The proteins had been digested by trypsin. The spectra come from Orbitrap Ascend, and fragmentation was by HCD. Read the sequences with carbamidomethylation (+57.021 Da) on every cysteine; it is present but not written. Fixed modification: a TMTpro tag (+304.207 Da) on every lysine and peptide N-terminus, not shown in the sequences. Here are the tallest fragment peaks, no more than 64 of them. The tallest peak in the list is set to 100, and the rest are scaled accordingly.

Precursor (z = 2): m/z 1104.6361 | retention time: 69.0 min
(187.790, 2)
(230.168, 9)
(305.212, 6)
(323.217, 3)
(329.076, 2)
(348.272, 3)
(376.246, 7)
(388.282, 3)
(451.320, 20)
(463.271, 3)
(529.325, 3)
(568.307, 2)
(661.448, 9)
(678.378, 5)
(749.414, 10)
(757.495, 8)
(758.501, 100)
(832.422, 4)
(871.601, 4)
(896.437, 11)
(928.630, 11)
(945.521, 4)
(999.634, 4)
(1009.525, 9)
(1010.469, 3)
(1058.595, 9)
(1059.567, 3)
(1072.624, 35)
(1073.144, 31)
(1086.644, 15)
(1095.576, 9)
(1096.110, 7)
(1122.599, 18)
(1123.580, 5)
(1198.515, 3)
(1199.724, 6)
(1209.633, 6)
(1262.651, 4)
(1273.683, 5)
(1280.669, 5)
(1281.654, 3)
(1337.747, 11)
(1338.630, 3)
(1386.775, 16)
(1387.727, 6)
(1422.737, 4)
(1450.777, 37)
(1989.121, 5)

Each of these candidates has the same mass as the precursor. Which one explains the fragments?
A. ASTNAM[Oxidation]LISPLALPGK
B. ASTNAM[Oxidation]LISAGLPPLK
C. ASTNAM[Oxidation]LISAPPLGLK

The answer is B, ASTNAM[Oxidation]LISAGLPPLK. b and y ion matches: 9 for A, 14 for B and 11 for C.

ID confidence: 99%
Ions assigned:
- y1+, 451.32
- y3+, 661.45
- y4+, 758.50
- y5+, 871.60
- y7+, 999.63
- b1+, 376.25
- b2+, 463.27
- b4+, 678.38
- b5+, 749.41
- b6+, 896.44
- b7+, 1009.53
- b8+, 1122.60
- b9+, 1209.63
- b10+, 1280.67
- b12+, 1450.78
- b7-CH4SO+, 945.52
- b10-H2O+, 1262.65
- b12-CH4SO+, 1386.78
- parent-NH3++, 1096.11
- whole tag, 305.21